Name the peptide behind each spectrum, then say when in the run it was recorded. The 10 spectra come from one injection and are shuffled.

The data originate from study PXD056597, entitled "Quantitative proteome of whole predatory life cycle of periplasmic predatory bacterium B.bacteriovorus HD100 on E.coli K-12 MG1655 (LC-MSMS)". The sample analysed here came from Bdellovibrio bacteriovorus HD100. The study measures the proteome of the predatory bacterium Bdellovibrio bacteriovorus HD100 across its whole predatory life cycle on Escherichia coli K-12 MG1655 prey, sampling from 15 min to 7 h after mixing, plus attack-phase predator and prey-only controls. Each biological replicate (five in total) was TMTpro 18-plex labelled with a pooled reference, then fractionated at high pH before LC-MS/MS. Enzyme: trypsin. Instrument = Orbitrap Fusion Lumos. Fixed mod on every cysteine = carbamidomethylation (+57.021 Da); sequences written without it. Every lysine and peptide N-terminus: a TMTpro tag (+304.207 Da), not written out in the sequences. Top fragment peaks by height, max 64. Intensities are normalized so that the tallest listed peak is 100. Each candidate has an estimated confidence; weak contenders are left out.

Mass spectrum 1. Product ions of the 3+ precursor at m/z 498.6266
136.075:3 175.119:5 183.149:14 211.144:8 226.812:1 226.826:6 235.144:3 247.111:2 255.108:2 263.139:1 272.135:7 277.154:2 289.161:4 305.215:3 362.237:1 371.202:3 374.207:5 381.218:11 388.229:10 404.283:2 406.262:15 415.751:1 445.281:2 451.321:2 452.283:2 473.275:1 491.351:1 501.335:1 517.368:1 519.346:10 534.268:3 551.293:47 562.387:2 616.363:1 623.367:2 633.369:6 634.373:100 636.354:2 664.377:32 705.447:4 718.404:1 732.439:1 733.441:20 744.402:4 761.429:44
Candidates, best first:
#1 TIDVPLYVNR | 99%
Peak labels: Imm-Y at 136.08, y1+ at 175.12, PL-CO internal at 183.15, PL internal at 211.14, YV-CO internal at 235.14, YV internal at 263.14, y2-NH3+ at 272.14, LY internal at 277.15, y2+ at 289.16, whole tag at 305.22, y3-NH3+ at 371.20, PLY internal at 374.21, y6++ at 381.22, y3+ at 388.23, b1+ at 406.26, VPLY internal at 473.28, a2+ at 491.35, b2-H2O+ at 501.34, b2+ at 519.35, y4-NH3+ at 534.27, y4+ at 551.29, b3-H2O+ at 616.36, b3+ at 634.37, y5+ at 664.38, a4+ at 705.45, b4+ at 733.44, y6-NH3+ at 744.40, y6+ at 761.43
RT (min): 70.8

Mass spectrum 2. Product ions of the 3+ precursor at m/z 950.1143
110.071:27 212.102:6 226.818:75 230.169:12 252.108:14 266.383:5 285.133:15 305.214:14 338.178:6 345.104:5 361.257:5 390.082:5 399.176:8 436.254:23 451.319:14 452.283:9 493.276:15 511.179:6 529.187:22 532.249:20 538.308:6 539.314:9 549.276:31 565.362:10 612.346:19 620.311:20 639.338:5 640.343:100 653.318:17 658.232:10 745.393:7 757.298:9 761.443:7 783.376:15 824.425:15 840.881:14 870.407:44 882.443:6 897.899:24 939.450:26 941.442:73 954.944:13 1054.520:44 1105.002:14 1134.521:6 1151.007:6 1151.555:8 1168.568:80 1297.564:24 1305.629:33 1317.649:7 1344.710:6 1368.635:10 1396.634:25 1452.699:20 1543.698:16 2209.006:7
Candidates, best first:
#1 MGFPSDGGDEVFHNLASYAPNYR | 99%
Peak labels: Imm-H at 110.07, PN internal at 212.10, HN internal at 252.11, FH internal at 285.13, whole tag at 305.21, y2+ at 338.18, DGGD internal at 345.10, FHN internal at 399.18, b1+ at 436.25, b2+ at 493.28, PSDGGD internal at 529.19, y4-NH3+ at 532.25, y4+ at 549.28, a3+ at 612.35, y5+ at 620.31, b3+ at 640.34, y11++ at 653.32, y6+ at 783.38, b5+ at 824.43, b13++ at 840.88, y7+ at 870.41, b14++ at 897.90, b6+ at 939.45, y8+ at 941.44, y9+ at 1054.52, y20++ at 1105.00, y10-NH3+ at 1151.56, y10+ at 1168.57, b10+ at 1297.56, y11+ at 1305.63, a11+ at 1368.64, b11+ at 1396.63, y12+ at 1452.70, b12+ at 1543.70, y20+ at 2209.01
RT (min): 82.6

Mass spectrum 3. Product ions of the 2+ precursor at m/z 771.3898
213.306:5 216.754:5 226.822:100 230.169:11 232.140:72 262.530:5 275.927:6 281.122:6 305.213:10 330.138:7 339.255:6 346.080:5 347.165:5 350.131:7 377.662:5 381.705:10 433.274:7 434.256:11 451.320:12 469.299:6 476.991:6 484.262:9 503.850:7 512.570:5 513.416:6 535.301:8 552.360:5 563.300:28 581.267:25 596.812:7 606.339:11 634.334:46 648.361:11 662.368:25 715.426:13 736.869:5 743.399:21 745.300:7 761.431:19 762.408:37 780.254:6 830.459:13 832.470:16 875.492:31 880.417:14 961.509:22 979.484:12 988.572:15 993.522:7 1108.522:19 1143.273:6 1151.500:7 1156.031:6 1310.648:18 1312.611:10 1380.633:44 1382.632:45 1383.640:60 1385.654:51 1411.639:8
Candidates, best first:
#1 EEVVAEYADGR | 99%
Peak labels: y2+ at 232.14, whole tag at 305.21, y3-NH3+ at 330.14, y3+ at 347.17, b1+ at 434.26, a2+ at 535.30, b2+ at 563.30, y5+ at 581.27, b3+ at 662.37, b4+ at 761.43, b5+ at 832.47, y8+ at 880.42, b6+ at 961.51, y9+ at 979.48, y10+ at 1108.52, b9+ at 1310.65
RT (min): 53.7

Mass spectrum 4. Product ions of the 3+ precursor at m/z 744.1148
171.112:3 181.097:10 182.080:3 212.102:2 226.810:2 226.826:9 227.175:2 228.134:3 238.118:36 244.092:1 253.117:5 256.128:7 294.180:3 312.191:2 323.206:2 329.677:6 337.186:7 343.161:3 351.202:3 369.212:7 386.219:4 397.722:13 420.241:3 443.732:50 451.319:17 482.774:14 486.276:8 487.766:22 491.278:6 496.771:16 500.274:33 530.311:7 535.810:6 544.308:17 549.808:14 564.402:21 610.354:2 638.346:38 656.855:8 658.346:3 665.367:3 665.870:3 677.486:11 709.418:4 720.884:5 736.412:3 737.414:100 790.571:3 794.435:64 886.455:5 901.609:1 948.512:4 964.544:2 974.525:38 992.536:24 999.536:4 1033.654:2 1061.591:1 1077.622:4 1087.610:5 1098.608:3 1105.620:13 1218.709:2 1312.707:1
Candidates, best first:
#1 THDIDLVVDQLILK | 99%
Peak labels: b3++ at 329.68, VDQ internal at 343.16, b4++ at 386.22, b5++ at 443.73, y1+ at 451.32, b6++ at 500.27, b7++ at 549.81, y2+ at 564.40, b9++ at 656.86, b3+ at 658.35, y3+ at 677.49, b10++ at 720.88, y4+ at 790.57, b5+ at 886.46, y5-NH3+ at 901.61, b6+ at 999.54, y6+ at 1033.65, b7+ at 1098.61, b9+ at 1312.71
RT (min): 87.7

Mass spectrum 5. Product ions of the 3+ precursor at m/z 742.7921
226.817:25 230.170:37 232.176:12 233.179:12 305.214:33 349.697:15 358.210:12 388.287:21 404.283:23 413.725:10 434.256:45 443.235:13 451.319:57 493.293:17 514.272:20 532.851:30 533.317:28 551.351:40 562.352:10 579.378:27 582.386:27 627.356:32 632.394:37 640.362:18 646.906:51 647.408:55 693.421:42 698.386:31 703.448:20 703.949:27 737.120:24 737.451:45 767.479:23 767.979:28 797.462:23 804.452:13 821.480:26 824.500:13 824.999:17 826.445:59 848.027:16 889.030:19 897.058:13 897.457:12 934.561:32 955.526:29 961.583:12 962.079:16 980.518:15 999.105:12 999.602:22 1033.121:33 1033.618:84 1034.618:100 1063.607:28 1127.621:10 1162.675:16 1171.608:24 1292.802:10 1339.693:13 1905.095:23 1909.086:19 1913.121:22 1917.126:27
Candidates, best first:
#1 EVVKVELQNQK | 99%
Peak labels: whole tag at 305.21, b1+ at 434.26, y1+ at 451.32, b4++ at 532.85, y2-NH3+ at 562.35, y2+ at 579.38, b5++ at 582.39, b3+ at 632.39, b6++ at 646.91, b6++ isotope at 647.41, y3+ at 693.42, b7++ at 703.45, b7++ isotope at 703.95, precursor-NH3+++ at 737.12, precursor-NH3+++ isotope at 737.45, b8++ at 767.48, b8++ isotope at 767.98, y4-NH3+ at 804.45, y4+ at 821.48, b9++ at 824.50, b9++ isotope at 825.00, y10++ at 897.06, y5+ at 934.56, y6+ at 1063.61, y7+ at 1162.68, b6+ at 1292.80
RT (min): 59.1

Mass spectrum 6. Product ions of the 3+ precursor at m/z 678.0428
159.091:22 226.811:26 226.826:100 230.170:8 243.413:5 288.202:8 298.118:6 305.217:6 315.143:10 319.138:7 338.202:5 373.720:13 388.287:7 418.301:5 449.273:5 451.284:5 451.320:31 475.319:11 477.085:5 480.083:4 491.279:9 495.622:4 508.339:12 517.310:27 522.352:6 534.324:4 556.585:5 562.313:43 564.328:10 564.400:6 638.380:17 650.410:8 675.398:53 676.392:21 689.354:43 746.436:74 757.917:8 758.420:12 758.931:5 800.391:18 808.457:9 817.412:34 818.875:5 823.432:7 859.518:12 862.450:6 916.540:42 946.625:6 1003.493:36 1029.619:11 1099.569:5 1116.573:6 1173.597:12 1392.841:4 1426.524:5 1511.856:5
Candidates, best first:
#1 GEALALGIWQGDTQLR | 99%
Peak labels: Imm-W at 159.09, y2+ at 288.20, WQ internal at 315.14, b2+ at 491.28, y4+ at 517.31, a3+ at 534.32, b3+ at 562.31, b4+ at 675.40, y6+ at 689.35, b5+ at 746.44, y7-NH3+ at 800.39, y7+ at 817.41, b6+ at 859.52, b7+ at 916.54, y8+ at 1003.49, b8+ at 1029.62, y9+ at 1116.57, y10+ at 1173.60
RT (min): 83.6

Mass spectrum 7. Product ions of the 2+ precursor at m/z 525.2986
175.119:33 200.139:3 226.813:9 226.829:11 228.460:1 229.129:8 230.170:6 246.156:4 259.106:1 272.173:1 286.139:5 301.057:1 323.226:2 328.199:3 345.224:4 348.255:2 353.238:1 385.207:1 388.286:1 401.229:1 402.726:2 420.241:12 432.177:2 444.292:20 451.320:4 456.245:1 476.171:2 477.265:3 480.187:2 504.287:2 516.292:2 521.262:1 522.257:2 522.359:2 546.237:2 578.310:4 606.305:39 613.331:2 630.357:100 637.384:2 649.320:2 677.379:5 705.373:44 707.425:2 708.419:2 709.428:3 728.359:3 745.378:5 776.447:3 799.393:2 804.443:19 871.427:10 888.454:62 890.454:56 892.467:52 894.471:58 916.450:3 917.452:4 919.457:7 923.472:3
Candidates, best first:
#1 DGEVVAR | 99%
Peak labels: y1+ at 175.12, y2-NH3+ at 229.13, y2+ at 246.16, GEV internal at 286.14, y3-NH3+ at 328.20, y3+ at 345.22, GEVV internal at 385.21, b1+ at 420.24, y4+ at 444.29, b2+ at 477.27, precursor-H2O++ at 516.29, a3+ at 578.31, b3+ at 606.31, y6-NH3+ at 613.33, y6+ at 630.36, a4+ at 677.38, b4+ at 705.37, a5+ at 776.45, b5+ at 804.44
RT (min): 31.9

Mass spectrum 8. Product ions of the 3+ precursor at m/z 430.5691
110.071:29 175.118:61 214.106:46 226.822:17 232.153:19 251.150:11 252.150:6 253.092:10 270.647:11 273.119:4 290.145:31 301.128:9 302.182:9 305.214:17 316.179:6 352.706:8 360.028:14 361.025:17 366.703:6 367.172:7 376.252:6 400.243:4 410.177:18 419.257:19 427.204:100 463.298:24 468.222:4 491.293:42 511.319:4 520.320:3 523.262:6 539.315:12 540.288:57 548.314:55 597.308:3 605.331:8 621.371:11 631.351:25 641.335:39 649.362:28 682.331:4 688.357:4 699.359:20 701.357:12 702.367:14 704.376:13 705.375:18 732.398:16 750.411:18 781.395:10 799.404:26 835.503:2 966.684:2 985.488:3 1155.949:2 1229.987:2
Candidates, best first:
#1 WGTTLHDR | 99%
Peak labels: Imm-H at 110.07, y1+ at 175.12, y3++ at 214.11, LH internal at 251.15, HD internal at 253.09, y4++ at 270.65, y2-NH3+ at 273.12, y2+ at 290.15, whole tag at 305.21, y3-NH3+ at 410.18, y3+ at 427.20, a1+ at 463.30, b1+ at 491.29, a2+ at 520.32, y4-NH3+ at 523.26, y4+ at 540.29, b2+ at 548.31, a3+ at 621.37, b3-H2O+ at 631.35, y5+ at 641.34, b3+ at 649.36, b4-H2O+ at 732.40, b4+ at 750.41, y7-H2O+ at 781.40, y7+ at 799.40
RT (min): 45.4

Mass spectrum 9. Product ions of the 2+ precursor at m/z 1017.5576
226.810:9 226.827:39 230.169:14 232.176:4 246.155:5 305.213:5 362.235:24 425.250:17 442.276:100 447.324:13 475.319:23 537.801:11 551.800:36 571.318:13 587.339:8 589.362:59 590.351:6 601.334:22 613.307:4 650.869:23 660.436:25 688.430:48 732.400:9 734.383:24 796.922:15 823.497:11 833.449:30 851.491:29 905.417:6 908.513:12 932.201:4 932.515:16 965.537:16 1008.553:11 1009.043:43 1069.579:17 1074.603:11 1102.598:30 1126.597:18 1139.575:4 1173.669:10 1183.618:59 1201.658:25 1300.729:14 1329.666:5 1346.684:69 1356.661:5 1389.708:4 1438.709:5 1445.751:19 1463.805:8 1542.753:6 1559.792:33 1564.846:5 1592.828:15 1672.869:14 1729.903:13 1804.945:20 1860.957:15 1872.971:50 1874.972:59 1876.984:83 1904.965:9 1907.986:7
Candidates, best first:
#1 GLNVYGGHVVYEPVAR | 99%
Peak labels: y2+ at 246.16, whole tag at 305.21, b1+ at 362.24, y4-NH3+ at 425.25, y4+ at 442.28, a2+ at 447.32, b2+ at 475.32, b8++ at 551.80, y5+ at 571.32, b3+ at 589.36, b9++ at 601.33, b10++ at 650.87, a4+ at 660.44, b4+ at 688.43, b11++ at 732.40, y6+ at 734.38, b12++ at 796.92, a5+ at 823.50, y7+ at 833.45, b5+ at 851.49, b6+ at 908.51, y8+ at 932.52, b7+ at 965.54, precursor-H2O++ at 1008.55, precursor-NH3++ at 1009.04, y9+ at 1069.58, a8+ at 1074.60, b8+ at 1102.60, y10+ at 1126.60, a9+ at 1173.67, y11+ at 1183.62, b9+ at 1201.66, b10+ at 1300.73, y12-NH3+ at 1329.67, y12+ at 1346.68, y13+ at 1445.75, b11+ at 1463.81, y14-NH3+ at 1542.75, y14+ at 1559.79, a12+ at 1564.85, b12+ at 1592.83, y15+ at 1672.87
RT (min): 61.6

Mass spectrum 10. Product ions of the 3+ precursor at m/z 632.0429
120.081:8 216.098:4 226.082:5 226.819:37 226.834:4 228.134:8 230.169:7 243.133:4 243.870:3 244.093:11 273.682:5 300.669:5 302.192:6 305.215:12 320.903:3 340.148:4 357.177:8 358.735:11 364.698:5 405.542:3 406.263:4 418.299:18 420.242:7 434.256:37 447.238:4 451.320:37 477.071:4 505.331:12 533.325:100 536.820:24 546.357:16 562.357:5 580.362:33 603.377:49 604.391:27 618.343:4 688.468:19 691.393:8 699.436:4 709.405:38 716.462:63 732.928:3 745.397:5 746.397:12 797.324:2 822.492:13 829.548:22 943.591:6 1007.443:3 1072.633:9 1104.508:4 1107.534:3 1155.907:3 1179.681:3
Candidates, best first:
#1 IQGLLNELEEK | 99%
Peak labels: NE-CO internal at 216.10, NE-H2O internal at 226.08, LN internal at 228.13, EL internal at 243.13, NE internal at 244.09, whole tag at 305.22, LNE internal at 357.18, b1+ at 418.30, y1+ at 451.32, b2+ at 546.36, y2-H2O+ at 562.36, y2+ at 580.36, b3+ at 603.38, a4+ at 688.47, y3-H2O+ at 691.39, b4-NH3+ at 699.44, y3+ at 709.41, b4+ at 716.46, y4+ at 822.49, b5+ at 829.55, b6+ at 943.59, b7+ at 1072.63
RT (min): 88.5